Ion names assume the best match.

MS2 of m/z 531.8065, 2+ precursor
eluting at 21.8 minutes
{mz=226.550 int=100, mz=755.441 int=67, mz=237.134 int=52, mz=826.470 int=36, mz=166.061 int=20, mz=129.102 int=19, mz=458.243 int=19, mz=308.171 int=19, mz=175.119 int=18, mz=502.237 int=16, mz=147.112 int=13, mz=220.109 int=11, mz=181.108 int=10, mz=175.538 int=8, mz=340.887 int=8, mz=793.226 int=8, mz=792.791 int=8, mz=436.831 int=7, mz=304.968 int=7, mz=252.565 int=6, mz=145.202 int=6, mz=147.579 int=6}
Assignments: y1 +R at 175.119 | y7 at 755.441 | y8 +A at 826.470 | b2 +VH at 237.134 | b3 +A at 308.171
What it could be:
1. VHAPVPSSIR [90%]
Elemental formula: C47H79N15O13 | Matched intensity: 41% | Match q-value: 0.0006 | Residues whose order the peaks leave open: V1-H2, P4-I9

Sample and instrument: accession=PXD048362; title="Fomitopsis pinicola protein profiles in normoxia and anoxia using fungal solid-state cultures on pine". The sample comes from Fomitopsis pinicola. The enzyme used for digestion was trypsin. The instrument used was Orbitrap Exploris 480.